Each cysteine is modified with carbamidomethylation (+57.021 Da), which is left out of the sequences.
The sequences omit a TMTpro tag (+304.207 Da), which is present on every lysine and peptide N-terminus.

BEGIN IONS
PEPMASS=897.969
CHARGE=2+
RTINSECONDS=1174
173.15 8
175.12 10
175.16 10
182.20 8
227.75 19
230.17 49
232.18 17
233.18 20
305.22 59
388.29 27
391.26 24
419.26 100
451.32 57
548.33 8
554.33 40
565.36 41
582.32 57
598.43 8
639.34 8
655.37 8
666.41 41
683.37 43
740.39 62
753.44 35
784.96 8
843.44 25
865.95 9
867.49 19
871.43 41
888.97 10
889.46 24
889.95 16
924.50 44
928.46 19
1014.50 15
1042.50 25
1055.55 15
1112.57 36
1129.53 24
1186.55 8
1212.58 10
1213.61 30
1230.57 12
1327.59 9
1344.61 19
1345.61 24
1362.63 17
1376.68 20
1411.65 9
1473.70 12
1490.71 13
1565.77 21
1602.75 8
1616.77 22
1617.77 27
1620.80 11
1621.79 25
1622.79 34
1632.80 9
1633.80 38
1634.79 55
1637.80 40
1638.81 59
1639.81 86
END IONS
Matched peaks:
m/z 451.32: y1 +K
m/z 565.36: y2 +N
m/z 666.41: y3 +T
m/z 753.44: y4 +S
m/z 867.49: y5 +N
m/z 924.50: y6 +G
m/z 1055.55: y7 +M
m/z 1112.57: y8 +G
m/z 1213.61: y9 +T
m/z 1376.68: y10 +Y
m/z 419.26: b1 +N
m/z 582.32: b2 +Y
m/z 683.37: b3 +T
m/z 740.39: b4 +G
m/z 871.43: b5 +M
m/z 928.46: b6 +G
m/z 1042.50: b7 +N
m/z 1129.53: b8 +S
m/z 1230.57: b9 +T
m/z 1344.61: b10 +N
m/z 548.33: y2-NH3
m/z 1212.58: b9-H2O
m/z 1327.59: b10-NH3
m/z 391.26: a1
m/z 554.33: a2
m/z 655.37: a3
m/z 843.44: a5
m/z 1014.50: a7
m/z 888.97: p-H2O 2+
m/z 889.46: p-NH3 2+
m/z 305.22: tag ion
m/z 1345.61: b10 M+1
Ranked matches: {"NYTGMGNSTNK": 0.99}
Theoretical neutral mass: 1793.9227 Da
Matched intensity: 58%
Backbone bonds with an ion: 10 of 10
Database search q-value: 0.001
Protein match: ATP-dependent RNA helicase A (DHX9, Q08211)
Species: Homo sapiens
Stretches of unproven order: none

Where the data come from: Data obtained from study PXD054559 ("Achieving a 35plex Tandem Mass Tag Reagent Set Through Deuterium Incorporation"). Sample source (organism): Homo sapiens. Recorded for this sample: material: cells. The protease used was trypsin. Fragmentation mode: HCD.